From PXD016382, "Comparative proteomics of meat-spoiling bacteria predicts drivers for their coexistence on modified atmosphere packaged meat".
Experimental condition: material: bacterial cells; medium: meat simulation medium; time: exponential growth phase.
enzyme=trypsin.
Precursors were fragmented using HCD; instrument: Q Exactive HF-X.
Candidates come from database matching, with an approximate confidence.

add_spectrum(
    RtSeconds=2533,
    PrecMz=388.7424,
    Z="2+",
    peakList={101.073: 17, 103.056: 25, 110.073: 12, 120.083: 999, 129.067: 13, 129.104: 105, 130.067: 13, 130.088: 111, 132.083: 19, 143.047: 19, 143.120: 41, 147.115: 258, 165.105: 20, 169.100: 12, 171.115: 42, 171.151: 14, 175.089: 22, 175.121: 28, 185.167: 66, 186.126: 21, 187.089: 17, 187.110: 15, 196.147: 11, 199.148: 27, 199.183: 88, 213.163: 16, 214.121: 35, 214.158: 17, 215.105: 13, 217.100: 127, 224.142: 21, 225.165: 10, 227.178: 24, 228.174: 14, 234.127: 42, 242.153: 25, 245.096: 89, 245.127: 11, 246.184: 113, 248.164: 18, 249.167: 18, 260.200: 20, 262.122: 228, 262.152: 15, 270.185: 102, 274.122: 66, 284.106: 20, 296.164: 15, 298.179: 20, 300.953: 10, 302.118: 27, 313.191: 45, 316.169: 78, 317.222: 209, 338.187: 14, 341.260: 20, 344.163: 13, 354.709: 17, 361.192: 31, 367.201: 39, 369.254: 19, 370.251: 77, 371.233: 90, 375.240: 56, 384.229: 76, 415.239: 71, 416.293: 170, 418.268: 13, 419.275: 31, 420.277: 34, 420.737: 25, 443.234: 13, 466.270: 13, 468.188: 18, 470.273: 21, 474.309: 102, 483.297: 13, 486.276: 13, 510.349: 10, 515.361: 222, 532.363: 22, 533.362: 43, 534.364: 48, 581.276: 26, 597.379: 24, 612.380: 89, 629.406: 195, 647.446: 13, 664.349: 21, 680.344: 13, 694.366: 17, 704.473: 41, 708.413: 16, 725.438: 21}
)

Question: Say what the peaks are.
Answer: imm. F 120.083, y1-H2O 129.104, y1-NH3 130.088, VA-CO internal 143.120, y1 147.115, VA internal 171.115, VV-CO internal 171.151, NV-CO internal 186.126, VV internal 199.148, NV internal 214.121, y2-H2O 228.174, a2 234.127, b2-NH3 245.096, y2 246.184, b2 262.122, VVA internal 270.185, NVV internal 313.191, y3 317.222, b3-NH3 344.163, b3 361.192, VVAV internal 369.254, NVVA internal 384.229, y4 416.293, b4-NH3 443.234, y5 515.361, y6-NH3 612.380, y6 629.406

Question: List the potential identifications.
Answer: FNVVAVK - confident, 99%

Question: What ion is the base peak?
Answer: The ion imm. F accounts for m/z 120.083: the immonium ion of phenylalanine.

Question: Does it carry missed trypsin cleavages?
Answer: Missed cleavages: none.